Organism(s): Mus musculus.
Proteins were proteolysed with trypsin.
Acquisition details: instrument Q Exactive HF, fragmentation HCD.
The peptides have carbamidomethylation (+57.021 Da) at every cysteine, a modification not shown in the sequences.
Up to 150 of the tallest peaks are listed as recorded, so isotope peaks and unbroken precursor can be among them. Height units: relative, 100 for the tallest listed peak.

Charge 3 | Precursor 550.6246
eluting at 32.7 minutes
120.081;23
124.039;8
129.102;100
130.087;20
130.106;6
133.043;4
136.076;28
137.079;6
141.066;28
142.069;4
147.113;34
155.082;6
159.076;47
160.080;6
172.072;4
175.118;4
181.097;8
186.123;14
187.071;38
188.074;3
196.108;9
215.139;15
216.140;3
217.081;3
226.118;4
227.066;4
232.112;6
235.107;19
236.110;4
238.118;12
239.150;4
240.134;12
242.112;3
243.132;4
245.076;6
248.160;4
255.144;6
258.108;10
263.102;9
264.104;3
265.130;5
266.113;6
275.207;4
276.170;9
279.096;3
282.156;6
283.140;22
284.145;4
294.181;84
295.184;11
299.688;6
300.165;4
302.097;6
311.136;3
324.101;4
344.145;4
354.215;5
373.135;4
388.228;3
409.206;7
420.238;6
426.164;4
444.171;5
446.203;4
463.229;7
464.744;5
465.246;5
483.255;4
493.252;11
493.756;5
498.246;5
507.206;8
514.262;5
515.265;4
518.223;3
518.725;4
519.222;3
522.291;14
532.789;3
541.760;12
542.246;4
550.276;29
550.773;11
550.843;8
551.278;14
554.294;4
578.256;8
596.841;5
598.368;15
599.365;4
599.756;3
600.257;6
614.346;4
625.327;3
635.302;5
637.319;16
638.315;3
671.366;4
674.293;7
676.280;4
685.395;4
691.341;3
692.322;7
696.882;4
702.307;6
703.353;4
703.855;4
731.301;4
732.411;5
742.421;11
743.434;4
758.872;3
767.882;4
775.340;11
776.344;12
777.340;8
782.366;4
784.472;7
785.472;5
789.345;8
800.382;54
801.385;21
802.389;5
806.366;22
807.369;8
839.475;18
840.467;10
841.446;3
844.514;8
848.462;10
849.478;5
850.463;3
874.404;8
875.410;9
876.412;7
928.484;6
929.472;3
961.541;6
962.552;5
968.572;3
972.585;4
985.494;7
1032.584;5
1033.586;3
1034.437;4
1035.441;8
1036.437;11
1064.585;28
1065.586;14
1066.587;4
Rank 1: DAAAEKPGAPGSPLNVR (confidence 0.99)
Calculated monoisotopic mass: 1648.8533 Da
Precursor mass error: -0.8 ppm
Explained intensity: 17%
Backbone bonds with an ion: 10 of 16
Organism: Mus musculus
Fragment annotation:
m/z 159.08: a2
m/z 160.08: a2 isotope
m/z 175.12: y1
m/z 187.07: b2
m/z 188.07: b2 isotope
m/z 258.11: b3
m/z 299.69: y5++
m/z 311.14: b4-H2O
m/z 388.23: y3
m/z 420.24: y8++
m/z 532.79: y11++
m/z 596.84: y12++
m/z 598.37: y5
m/z 685.40: y6
m/z 696.88: y14++
m/z 732.41: y15++
m/z 742.42: y7
m/z 839.48: y8
m/z 1064.59: y11
m/z 1065.59: y11 isotope
m/z 1066.59: y11 2nd isotope
Looks chimeric with: NGKYDLDFK/2 at m/z 550.27, with y1 147.11, b2 172.07, y2 294.18, b3 300.17, y3 409.21, b4 463.23, y4 522.29, b5 578.26, y5 637.32, b6 691.34, y6 800.38, b7 806.37, y7 928.48, y8 985.49